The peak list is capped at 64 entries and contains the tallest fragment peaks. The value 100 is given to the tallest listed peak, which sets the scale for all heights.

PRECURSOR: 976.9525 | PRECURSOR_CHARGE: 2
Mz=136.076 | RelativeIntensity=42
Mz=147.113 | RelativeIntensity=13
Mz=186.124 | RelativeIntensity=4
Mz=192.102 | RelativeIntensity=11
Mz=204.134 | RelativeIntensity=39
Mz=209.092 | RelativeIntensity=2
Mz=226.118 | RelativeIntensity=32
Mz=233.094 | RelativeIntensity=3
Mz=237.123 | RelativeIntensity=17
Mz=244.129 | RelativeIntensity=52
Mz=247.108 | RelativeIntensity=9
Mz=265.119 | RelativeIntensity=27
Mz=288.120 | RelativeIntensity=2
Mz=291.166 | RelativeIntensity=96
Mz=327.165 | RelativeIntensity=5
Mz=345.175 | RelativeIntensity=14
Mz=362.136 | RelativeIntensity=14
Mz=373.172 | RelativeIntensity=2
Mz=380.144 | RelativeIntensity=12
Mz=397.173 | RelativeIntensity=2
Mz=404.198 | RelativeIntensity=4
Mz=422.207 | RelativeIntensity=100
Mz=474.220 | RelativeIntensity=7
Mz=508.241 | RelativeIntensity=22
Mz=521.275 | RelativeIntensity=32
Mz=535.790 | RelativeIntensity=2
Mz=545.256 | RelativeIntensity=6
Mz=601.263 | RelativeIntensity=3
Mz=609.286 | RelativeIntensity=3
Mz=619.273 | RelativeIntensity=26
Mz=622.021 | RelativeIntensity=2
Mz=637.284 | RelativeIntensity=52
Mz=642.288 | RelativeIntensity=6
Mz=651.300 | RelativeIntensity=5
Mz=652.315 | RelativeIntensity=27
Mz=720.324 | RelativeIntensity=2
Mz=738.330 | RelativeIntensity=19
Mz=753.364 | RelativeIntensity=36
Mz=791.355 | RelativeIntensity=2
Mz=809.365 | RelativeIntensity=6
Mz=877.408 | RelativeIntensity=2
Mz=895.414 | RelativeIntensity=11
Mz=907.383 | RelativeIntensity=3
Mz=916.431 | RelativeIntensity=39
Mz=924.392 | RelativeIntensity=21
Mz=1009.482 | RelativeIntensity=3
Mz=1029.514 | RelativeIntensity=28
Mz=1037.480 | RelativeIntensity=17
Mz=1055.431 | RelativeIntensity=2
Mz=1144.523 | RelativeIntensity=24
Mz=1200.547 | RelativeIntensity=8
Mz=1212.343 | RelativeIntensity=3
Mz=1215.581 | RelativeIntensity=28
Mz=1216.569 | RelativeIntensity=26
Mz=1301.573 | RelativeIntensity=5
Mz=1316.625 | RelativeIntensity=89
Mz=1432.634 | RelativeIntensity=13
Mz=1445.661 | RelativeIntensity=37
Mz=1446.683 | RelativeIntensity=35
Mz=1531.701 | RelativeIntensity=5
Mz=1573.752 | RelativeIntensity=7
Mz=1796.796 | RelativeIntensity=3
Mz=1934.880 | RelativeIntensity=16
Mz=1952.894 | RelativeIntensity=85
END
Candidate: YTDKETADIYTMVMSGK
Confidence in the match: 0.99
Elemental formula: C84H133N19O30S2 | Precursor mass error: -0.1 ppm | Bonds covered: 16 of 16 | From protein: Putative [LysW]-aminoadipate/[LysW]-glutamate kinase (argB, A0A060HQX8) | Protein's organism: Nitrososphaera viennensis | Observed mass: 1951.890 Da
Peak labels: imm(Y) (136.08); y(1)+ (147.11); y(2)-H2O+ (186.12); y(2)+ (204.13); internal TM (233.09); a(2)+ (237.12); internal DK (244.13); b(2)-H2O+ (247.11); b(2)+ (265.12); internal TAD (288.12); y(3)+ (291.17); internal TDK-H2O (327.17); internal TDK (345.18); b(3)-H2O+ (362.14); internal DKE (373.17); b(3)+ (380.14); y(4)-H2O+ (404.20); y(4)+ (422.21); internal TDKE (474.22); b(4)+ (508.24); y(5)+ (521.28); a(5)+ (609.29); b(5)-H2O+ (619.27); b(5)+ (637.28); b(11)-H2O++ (642.29); b(11)++ (651.30); y(6)+ (652.32); b(6)-H2O+ (720.32); b(6)+ (738.33); y(7)+ (753.36); b(7)-H2O+ (791.36); b(7)+ (809.37); y(16)++ (895.41); y(8)+ (916.43); b(8)+ (924.39); a(9)+ (1009.48); y(9)+ (1029.51); b(9)+ (1037.48); y(10)+ (1144.52); b(10)+ (1200.55); y(11)+ (1215.58); b(11)+ (1301.57); y(12)+ (1316.63); b(12)+ (1432.63); y(13)+ (1445.66); b(13)+ (1531.70); y(14)+ (1573.75); prec+ (1952.89)

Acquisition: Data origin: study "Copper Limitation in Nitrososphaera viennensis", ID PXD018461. Sampled organism(s): Nitrososphaera viennensis EN76. Conditions of this sample: strain: EN76; material: cells; treatment: copper limitation (TETA chelator); time: 13 days; extract: TRIzol protein extract. Enzymatic digestion was performed using trypsin. The mass spectrometer used for acquisition was Q Exactive Plus. Fragments with a clear isotope pattern were recalculated as singly charged ions.